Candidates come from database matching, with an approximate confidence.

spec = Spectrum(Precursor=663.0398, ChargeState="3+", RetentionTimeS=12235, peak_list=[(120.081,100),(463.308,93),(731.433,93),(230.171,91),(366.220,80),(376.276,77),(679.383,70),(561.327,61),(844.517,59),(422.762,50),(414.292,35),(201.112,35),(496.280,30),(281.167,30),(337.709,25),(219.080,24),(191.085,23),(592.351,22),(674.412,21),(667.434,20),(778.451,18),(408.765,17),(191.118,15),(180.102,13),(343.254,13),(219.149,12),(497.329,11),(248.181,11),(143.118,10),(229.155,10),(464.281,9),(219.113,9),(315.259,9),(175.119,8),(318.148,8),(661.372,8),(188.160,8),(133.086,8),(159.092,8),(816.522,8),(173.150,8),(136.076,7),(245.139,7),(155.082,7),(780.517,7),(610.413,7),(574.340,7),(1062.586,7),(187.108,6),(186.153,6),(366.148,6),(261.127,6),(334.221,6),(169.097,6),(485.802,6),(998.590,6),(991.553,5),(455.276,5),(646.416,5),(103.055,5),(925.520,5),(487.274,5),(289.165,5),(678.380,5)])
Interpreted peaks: 120.081 [immonium F]; 463.308 [y2]; 731.433 [b5]; 230.171 [whole tag]; 376.276 [y1]; 679.383 [y4]; 561.327 [b3]; 844.517 [b6]; 414.292 [b2]; 219.080 [internal AM(ox)]; 191.085 [internal AM(ox)-CO]; 592.351 [y3]; 674.412 [b4]; 667.434 [b5-CH4SO]; 778.451 [y5]; 191.118 [internal AF-CO]; 343.254 [b1]; 497.329 [b3-CH4SO]; 219.113 [internal AF]; 315.259 [a1]; 318.148 [internal M(ox)LG]; 661.372 [y4-H2O]; 816.522 [a6]; 780.517 [b6-CH4SO]; 610.413 [b4-CH4SO]; 574.340 [y3-H2O]; 1062.586 [b8]; 187.108 [internal VS]; 366.148 [internal M(ox)AF]; 261.127 [internal M(ox)L]; 169.097 [internal VS-H2O]; 998.590 [b8-CH4SO]; 991.553 [b7]; 646.416 [a4]; 925.520 [y6]
Putative peptide: (tmt)-LAM(ox)LGIM(ox)AFVSESK(tmt) (confidence 99%)
Precursor mass error: +2.0 ppm
Explained intensity: 69%
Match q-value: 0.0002
Source protein: Light harvesting protein (Lhcf24, R1DAV6)
Organism: Emiliania huxleyi
Neutral mass: 1986.098 Da
Residues whose order the peaks leave open: none

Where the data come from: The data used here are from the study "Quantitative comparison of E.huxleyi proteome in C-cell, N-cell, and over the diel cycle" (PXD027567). Sample source (organism): Emiliania huxleyi. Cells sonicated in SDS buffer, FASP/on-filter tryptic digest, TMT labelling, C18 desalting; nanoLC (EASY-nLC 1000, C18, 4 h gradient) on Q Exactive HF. The digesting enzyme was trypsin. Instrument = Q Exactive HF; fragmentation = HCD.